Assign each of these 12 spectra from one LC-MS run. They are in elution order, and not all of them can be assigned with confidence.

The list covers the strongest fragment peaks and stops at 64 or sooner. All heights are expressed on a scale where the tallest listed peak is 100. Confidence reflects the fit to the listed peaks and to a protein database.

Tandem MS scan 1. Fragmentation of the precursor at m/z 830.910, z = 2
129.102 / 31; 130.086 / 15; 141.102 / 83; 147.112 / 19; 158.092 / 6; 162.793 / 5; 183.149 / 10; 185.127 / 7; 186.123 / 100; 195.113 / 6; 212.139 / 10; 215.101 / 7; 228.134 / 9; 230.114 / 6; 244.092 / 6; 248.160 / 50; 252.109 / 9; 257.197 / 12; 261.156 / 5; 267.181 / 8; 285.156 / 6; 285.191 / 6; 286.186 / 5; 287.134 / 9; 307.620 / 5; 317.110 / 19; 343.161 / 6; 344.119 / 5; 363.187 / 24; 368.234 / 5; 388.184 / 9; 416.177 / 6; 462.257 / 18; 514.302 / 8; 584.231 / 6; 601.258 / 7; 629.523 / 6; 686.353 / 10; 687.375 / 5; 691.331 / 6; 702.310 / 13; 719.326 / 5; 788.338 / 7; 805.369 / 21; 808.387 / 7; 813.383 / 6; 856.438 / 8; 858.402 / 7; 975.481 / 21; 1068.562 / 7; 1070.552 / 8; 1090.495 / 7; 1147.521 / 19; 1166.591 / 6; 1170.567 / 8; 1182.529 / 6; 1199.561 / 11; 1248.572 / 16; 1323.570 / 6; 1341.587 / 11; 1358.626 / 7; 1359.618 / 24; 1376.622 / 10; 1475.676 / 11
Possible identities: {"[Carbamidomethyl]-KVQTGDGINNDVDTK": 0.85}
Modified residues: carbamidomethylation on the N-terminus | Bond coverage: 12 of 14 | Protein: Uncharacterized protein YbgS (ybgS, P0AAV6) | Species: Escherichia coli | Neutral mass: 1659.805 Da
Identified fragments: 147.112: y1; 248.160: y2; 363.187: y3; 462.257: y4; 691.331: y6; 805.369: y7; 975.481: y9; 1090.495: y10; 1147.521: y11; 1248.572: y12; 1376.622: y13; 1475.676: y14; 186.123: b1; 285.191: b2; 514.302: b4; 686.353: b6; 856.438: b8; 1199.561: b11; 129.102: y1-H2O; 130.086: y1-NH3; 788.338: y7-NH3; 1358.626: y13-H2O; 1359.618: y13-NH3; 267.181: b2-H2O; 1182.529: b11-NH3; 257.197: a2; 215.101: int DV; 228.134: int VQ; 230.114: int QT; 285.156: int GIN; 287.134: int QTG; 343.161: int GDGI; 344.119: int NND

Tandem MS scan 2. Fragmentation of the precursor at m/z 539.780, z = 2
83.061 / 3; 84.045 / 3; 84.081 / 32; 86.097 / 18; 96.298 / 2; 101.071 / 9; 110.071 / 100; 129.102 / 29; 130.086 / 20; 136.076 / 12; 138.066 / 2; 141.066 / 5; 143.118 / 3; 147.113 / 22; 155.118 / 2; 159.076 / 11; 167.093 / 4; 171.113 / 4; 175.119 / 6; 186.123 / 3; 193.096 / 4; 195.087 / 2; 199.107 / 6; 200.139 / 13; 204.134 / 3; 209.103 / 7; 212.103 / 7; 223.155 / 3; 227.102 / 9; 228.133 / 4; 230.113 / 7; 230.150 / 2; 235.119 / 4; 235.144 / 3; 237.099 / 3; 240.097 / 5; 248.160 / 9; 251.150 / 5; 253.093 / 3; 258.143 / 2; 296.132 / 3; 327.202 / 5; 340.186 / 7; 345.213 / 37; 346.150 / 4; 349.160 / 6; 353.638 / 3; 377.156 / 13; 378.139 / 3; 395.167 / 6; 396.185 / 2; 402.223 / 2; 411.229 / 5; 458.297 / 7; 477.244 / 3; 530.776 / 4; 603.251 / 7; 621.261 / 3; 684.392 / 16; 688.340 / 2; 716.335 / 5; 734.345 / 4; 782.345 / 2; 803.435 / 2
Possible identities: {"[Carbamidomethyl]-EAHPEIPTK": 0.40, "E[Carbamidomethyl]AHPEIPTK": 0.15}
These differ only in where the modification sits.
Neutral mass: 1077.545 Da
Identified fragments for the first candidate: 147.113: y1; 248.160: y2; 345.213: y3; 458.297: y4; 684.392: y6; 411.229: y7²⁺; 395.167: b3; 621.261: b5; 734.345: b6; 129.102: y1-H2O; 130.086: y1-NH3; 230.150: y2-H2O; 327.202: y3-H2O; 803.435: y7-H2O; 402.223: y7-H2O²⁺; 240.097: b2-H2O; 377.156: b3-H2O; 603.251: b5-H2O; 716.335: b6-H2O; 159.076: a1; 230.113: a2; 530.776: precursor-H2O²⁺; 171.113: int PT-CO; 199.107: int PT; 209.103: int AH; 227.102: int PE; 235.119: int HP; 340.186: int PEI; 477.244: int HPEI; 84.045: immonium E-H2O; 84.081: immonium K-NH3; 86.097: immonium L/I; 110.071: immonium H

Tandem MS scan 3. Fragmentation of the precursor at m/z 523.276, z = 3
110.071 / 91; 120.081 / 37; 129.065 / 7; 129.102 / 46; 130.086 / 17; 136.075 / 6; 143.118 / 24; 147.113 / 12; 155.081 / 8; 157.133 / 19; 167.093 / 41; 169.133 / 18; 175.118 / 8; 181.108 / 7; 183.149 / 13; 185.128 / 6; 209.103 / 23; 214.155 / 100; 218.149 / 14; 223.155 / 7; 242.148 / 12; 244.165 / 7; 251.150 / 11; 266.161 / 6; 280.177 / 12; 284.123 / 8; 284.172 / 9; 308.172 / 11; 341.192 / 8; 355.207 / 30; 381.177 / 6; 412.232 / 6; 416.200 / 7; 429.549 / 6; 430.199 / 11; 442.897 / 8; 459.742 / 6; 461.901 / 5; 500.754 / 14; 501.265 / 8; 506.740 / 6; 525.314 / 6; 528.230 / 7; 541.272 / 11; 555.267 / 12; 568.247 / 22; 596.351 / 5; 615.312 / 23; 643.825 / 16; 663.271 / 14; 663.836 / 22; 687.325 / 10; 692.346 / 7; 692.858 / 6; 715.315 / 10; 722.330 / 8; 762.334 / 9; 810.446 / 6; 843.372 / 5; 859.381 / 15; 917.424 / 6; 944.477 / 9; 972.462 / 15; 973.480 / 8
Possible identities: {"[Carbamidomethyl]-ALPPGEHGFHIHAK": 0.35}
Neutral mass: 1566.806 Da
Identified fragments: 147.113: y1; 218.149: y2; 355.207: y3; 615.312: y11²⁺; 663.836: y12²⁺; 129.065: b1; 242.148: b2; 129.102: y1-H2O; 130.086: y1-NH3; 214.155: a2; 284.123: int PGE; 381.177: int PPGE; 110.071: immonium H; 120.081: immonium F

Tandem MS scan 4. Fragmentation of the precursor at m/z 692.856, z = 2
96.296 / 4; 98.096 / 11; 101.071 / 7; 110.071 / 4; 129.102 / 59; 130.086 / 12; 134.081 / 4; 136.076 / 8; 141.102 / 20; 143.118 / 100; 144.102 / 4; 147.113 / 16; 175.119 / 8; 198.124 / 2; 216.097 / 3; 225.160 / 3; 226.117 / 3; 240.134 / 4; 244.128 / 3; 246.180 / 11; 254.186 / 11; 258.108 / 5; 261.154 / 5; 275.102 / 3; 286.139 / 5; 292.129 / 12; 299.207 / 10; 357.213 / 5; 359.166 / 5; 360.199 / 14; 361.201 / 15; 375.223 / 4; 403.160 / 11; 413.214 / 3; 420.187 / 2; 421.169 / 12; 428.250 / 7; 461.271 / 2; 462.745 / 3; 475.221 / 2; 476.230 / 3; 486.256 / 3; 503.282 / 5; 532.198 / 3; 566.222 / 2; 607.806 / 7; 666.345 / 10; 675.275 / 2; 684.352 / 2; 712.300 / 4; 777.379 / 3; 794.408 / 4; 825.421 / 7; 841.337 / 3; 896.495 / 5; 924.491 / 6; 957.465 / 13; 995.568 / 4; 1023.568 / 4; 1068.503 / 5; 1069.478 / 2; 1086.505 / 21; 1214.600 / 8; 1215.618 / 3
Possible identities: {"[Carbamidomethyl]-LKEYQYQEVK": 0.90}
Modified residues: carbamidomethylation on the N-terminus | Bond coverage: 9 of 9 | Protein: Threonine--tRNA ligase (thrS, Q8XE27) | Species: Escherichia coli | Neutral mass: 1383.697 Da
Identified fragments: 147.113: y1; 246.180: y2; 375.223: y3; 503.282: y4; 666.345: y5; 794.408: y6; 957.465: y7; 1086.505: y8; 1214.600: y9; 607.806: y9²⁺; 299.207: b2; 428.250: b3; 129.102: y1-H2O; 130.086: y1-NH3; 357.213: y3-H2O; 486.256: y4-NH3; 777.379: y6-NH3; 1068.503: y8-H2O; 1069.478: y8-NH3; 143.118: a1; 258.108: int QE; 292.129: int YQ; 403.160: int EYQ-H2O; 420.187: int QYQ; 421.169: int EYQ; 101.071: immonium Q; 136.076: immonium Y

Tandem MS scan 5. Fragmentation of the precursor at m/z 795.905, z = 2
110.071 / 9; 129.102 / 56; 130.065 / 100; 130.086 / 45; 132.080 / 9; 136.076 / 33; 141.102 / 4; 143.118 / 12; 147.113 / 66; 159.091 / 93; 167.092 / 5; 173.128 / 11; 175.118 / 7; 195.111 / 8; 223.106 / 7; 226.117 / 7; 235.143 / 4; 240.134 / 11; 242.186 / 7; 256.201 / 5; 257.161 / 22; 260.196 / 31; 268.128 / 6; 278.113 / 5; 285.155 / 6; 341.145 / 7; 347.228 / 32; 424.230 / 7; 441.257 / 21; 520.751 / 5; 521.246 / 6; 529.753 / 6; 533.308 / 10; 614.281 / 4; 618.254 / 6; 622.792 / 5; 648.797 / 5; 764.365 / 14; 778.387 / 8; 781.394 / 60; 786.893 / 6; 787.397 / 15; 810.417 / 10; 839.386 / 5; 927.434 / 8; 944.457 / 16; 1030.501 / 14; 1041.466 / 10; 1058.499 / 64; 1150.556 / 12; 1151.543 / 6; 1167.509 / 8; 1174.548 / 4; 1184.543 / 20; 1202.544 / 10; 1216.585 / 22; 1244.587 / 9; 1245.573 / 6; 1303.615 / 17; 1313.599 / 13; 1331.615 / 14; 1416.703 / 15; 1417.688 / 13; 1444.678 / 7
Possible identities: {"[Carbamidomethyl]-QVRPGADYNWSLK": 0.50}
Neutral mass: 1589.795 Da
Identified fragments: 147.113: y1; 260.196: y2; 347.228: y3; 533.308: y4; 810.417: y6; 1150.556: y10; 285.155: b2; 441.257: b3; 781.394: b7; 944.457: b8; 1058.499: b9; 529.753: b9²⁺; 1244.587: b10; 622.792: b10²⁺; 1331.615: b11; 129.102: y1-H2O; 130.086: y1-NH3; 242.186: y2-H2O; 268.128: b2-NH3; 424.230: b3-NH3; 764.365: b7-NH3; 927.434: b8-NH3; 1041.466: b9-NH3; 520.751: b9-H2O²⁺; 614.281: b10-NH3²⁺; 1313.599: b11-H2O; 257.161: a2; 1030.501: a9; 1216.585: a10; 1303.615: a11; 786.893: precursor-H2O²⁺; 787.397: precursor-NH3²⁺; 226.117: int PGA; 278.113: int YN; 341.145: int PGAD; 618.254: int PGADYN; 136.076: immonium Y; 159.091: immonium W

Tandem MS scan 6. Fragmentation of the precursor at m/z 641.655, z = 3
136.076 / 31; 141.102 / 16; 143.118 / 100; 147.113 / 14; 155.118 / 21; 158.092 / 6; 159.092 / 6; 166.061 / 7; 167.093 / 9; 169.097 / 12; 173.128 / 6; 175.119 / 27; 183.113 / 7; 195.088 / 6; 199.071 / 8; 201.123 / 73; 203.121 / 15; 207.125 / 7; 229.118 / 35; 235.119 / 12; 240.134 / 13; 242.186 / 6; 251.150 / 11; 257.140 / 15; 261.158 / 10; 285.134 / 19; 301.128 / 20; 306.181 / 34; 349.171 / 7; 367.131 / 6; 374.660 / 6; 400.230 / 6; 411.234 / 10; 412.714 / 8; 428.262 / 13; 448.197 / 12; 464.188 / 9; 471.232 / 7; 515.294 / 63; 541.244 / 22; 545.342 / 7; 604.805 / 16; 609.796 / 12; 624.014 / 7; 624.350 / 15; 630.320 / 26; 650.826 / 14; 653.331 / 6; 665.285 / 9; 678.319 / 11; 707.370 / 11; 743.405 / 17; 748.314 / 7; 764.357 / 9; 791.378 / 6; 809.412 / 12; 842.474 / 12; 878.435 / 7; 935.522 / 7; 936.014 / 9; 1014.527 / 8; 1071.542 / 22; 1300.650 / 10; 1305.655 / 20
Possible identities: {"[Carbamidomethyl]-LYHFPHGGDVIDSPGVR": 0.55, "LYH[Carbamidomethyl]FPHGGDVIDSPGVR": 0.20}
These differ only in where the modification sits.
Neutral mass: 1921.943 Da
Identified fragments for the first candidate: 175.119: y1; 428.262: y4; 515.294: y5; 630.320: y6; 743.405: y7; 842.474: y8; 1014.527: y10; 1071.542: y11; 604.805: y12²⁺; 1305.655: y13; 653.331: y13²⁺; 471.232: b3; 541.244: b9²⁺; 158.092: y1-NH3; 411.234: y4-NH3; 143.118: a1; 306.181: a2; 167.093: int HG-CO; 195.088: int HG; 201.123: int ID-CO; 207.125: int PH-CO; 229.118: int ID; 235.119: int PH; 257.140: int HF-CO; 285.134: int HF; 301.128: int YH; 448.197: int YHF; 464.188: int PHGGD; 136.076: immonium Y

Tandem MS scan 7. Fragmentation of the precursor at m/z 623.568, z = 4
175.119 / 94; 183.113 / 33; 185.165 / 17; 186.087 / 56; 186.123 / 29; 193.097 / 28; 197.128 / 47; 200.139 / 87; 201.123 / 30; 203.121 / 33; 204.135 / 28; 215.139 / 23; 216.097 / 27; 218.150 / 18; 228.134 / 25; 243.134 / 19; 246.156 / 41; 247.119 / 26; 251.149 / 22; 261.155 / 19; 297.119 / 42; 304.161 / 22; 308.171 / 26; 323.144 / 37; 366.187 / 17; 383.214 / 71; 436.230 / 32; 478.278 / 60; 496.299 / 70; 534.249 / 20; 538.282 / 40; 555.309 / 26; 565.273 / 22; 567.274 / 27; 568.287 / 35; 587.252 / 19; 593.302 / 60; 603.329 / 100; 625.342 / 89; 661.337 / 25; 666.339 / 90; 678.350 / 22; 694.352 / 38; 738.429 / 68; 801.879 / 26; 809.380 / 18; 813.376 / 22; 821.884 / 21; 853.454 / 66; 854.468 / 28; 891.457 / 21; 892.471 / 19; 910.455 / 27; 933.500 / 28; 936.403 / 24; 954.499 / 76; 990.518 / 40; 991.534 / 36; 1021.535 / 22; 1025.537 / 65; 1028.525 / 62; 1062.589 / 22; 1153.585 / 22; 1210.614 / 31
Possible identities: {"[Carbamidomethyl]-VMIHQPLGGYQGQATDIEIHAR": 0.60, "VMIH[Carbamidomethyl]QPLGGYQGQATDIEIHAR": 0.10}
These differ only in where the modification sits.
Neutral mass: 2490.243 Da
Identified fragments for the first candidate: 175.119: y1; 246.156: y2; 383.214: y3; 496.299: y4; 625.342: y5; 738.429: y6; 853.454: y7; 954.499: y8; 1025.537: y9; 1210.614: y11; 538.282: b4; 666.339: b5; 933.500: b8; 990.518: b9; 1153.585: b10; 366.187: y3-NH3; 568.287: b10-H2O²⁺; 228.134: int LGG

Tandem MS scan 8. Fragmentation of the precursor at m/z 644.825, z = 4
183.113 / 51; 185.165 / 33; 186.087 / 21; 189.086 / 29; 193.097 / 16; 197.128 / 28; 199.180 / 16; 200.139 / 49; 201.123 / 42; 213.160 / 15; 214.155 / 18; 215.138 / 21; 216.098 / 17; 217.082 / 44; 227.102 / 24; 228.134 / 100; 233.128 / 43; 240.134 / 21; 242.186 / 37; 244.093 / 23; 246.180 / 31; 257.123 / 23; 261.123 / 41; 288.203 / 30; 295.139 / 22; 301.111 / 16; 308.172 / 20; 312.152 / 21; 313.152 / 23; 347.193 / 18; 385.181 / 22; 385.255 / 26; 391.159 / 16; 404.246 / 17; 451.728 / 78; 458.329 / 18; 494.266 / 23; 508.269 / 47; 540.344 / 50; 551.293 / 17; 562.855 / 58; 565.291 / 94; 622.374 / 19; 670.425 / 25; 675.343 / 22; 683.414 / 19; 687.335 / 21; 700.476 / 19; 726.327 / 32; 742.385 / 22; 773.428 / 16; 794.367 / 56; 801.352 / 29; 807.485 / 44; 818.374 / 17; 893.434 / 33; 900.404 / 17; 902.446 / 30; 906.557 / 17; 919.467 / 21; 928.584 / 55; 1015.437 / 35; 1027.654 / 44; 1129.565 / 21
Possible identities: {"LH[Carbamidomethyl]GAHTVELNLEPSQVGNEFAEK": 0.30}
Neutral mass: 2575.271 Da
Identified fragments: 347.193: y3; 494.266: y4; 312.152: y5²⁺; 794.367: y7; 893.434: y8; 308.172: b2; 902.446: b8; 451.728: b8²⁺; 508.269: b9²⁺; 1129.565: b10; 565.291: b10²⁺; 295.139: int PSQ-H2O; 301.111: int GNE; 313.152: int PSQ; 391.159: int NEF

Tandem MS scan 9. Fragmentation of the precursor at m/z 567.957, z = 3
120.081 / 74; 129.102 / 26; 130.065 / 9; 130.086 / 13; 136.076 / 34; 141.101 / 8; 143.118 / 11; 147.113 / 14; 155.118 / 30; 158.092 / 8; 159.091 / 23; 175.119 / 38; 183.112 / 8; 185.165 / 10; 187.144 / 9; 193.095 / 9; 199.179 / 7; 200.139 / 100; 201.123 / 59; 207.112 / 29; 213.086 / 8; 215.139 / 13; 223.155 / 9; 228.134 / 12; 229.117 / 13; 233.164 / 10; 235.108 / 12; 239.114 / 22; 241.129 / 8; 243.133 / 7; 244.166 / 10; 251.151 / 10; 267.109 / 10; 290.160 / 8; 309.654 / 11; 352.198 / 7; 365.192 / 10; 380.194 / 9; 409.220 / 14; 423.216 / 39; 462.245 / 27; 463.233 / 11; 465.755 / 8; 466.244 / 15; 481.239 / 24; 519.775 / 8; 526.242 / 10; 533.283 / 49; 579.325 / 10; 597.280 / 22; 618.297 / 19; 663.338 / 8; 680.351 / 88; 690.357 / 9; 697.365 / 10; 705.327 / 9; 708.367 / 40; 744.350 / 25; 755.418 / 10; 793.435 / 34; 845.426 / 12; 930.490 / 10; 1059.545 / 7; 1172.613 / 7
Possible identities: {"[Carbamidomethyl]-GIHTLEHLFAGFM[Oxidation]R": 0.70}
Neutral mass: 1700.849 Da
Identified fragments: 175.119: y1; 526.242: y4; 597.280: y5; 744.350: y6; 228.134: b2; 365.192: b3; 466.244: b4; 579.325: b5; 708.367: b6; 845.426: b7; 423.216: b7²⁺; 158.092: y1-NH3; 462.245: y4-CH4SO; 533.283: y5-CH4SO; 680.351: y6-CH4SO; 793.435: y7-CH4SO; 930.490: y8-CH4SO; 1172.613: y10-CH4SO; 690.357: b6-H2O; 200.139: a2; 352.198: int IHT; 380.194: int LEH; 481.239: int HTLE; 120.081: immonium F

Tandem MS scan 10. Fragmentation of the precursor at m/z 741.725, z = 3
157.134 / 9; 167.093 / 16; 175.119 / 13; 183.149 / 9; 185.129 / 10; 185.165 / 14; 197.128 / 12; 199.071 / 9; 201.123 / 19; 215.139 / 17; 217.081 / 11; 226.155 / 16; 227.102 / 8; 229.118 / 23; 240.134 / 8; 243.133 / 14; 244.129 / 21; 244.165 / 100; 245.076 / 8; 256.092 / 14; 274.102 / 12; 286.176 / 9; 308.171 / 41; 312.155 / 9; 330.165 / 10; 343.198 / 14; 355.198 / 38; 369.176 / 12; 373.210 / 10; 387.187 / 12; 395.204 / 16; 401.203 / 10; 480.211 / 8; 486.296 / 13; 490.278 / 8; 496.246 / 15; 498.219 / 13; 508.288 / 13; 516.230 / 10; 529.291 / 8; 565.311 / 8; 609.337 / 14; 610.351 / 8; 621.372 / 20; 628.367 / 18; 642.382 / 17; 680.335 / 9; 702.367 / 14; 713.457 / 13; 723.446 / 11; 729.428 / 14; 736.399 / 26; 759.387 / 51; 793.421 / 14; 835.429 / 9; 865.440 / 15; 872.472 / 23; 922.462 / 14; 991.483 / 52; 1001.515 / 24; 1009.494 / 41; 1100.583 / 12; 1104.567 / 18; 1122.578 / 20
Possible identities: {"SGVLTGLPDGYGRGRIIGDYR at M+1": 0.55, "SGVLTGLPDGYGRGRIIDGYR at M+1": 0.05}
Two adjacent residues could be the other way round.
Neutral mass: 2222.153 Da (M+1 peak)
Identified fragments for the first candidate: 175.119: y1; 736.399: y6; 244.129: b3; 628.367: b7; 610.351: b7-H2O

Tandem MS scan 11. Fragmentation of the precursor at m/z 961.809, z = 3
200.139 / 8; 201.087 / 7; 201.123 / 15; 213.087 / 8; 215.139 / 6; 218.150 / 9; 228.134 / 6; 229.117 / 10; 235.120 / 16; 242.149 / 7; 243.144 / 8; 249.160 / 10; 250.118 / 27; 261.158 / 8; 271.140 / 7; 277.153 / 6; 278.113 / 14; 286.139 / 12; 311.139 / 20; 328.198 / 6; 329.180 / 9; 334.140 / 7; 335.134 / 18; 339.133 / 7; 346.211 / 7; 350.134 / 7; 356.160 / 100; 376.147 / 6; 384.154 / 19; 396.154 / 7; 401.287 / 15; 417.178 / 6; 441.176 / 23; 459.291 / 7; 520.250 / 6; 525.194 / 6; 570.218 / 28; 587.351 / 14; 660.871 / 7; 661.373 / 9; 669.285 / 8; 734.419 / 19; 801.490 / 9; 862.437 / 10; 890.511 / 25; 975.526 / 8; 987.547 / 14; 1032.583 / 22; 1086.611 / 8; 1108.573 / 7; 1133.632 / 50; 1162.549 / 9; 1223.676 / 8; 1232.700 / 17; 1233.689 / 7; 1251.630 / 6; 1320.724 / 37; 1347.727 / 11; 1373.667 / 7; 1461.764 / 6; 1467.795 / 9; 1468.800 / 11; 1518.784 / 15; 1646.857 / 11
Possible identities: {"[Carbamidomethyl]-YYGEVAEEGTFLFPHVADTLGALQAK": 0.75}
Neutral mass: 2882.405 Da
Identified fragments: 218.150: y2; 346.211: y3; 459.291: y4; 587.351: y6; 801.490: y8; 987.547: y10; 1086.611: y11; 1223.676: y12; 1320.724: y13; 660.871: y13²⁺; 1467.795: y14; 384.154: b2; 441.176: b3; 570.218: b4; 669.285: b5; 200.139: y2-H2O; 201.123: y2-NH3; 328.198: y3-H2O; 329.180: y3-NH3; 356.160: a2; 242.149: int LGA; 286.139: int GEV; 350.134: int YGE; 520.250: int PHVAD; 661.373: y13²⁺ M+1; 1468.800: y14 M+1

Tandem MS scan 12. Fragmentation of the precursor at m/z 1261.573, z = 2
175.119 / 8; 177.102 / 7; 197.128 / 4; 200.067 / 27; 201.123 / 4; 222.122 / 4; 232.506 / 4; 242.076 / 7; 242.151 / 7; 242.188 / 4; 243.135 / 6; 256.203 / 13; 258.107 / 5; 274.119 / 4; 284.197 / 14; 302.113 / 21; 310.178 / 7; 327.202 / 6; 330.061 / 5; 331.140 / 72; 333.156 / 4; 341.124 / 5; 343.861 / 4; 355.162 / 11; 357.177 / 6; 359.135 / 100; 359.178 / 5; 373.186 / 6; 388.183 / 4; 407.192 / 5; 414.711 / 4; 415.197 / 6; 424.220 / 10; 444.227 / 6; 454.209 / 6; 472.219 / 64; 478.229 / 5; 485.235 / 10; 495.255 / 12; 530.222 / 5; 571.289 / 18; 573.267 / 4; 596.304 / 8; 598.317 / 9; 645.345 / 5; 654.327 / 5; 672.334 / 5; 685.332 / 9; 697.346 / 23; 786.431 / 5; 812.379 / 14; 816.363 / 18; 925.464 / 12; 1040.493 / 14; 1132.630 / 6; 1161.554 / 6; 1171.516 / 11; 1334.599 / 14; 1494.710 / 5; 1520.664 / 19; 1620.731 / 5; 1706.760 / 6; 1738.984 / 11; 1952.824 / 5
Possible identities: {"[Carbamidomethyl]-DWLVNMSVWYMDIDTTANYK": 0.70}
Neutral mass: 2521.131 Da
Identified fragments: 310.178: y2; 424.220: y3; 495.255: y4; 596.304: y5; 697.346: y6; 812.379: y7; 925.464: y8; 1040.493: y9; 1171.516: y10; 1334.599: y11; 1520.664: y12; 1706.760: y14; 359.135: b2; 472.219: b3; 571.289: b4; 685.332: b5; 816.363: b6; 407.192: y3-NH3; 478.229: y4-NH3; 341.124: b2-H2O; 454.209: b3-H2O; 331.140: a2; 444.227: a3; 327.202: int LVN; 373.186: int SVW; 388.183: int TTAN

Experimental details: Sample origin: Escherichia coli. The proteins underwent trypsin digestion. The measurements used Q Exactive as the mass spectrometer and HCD for fragmentation.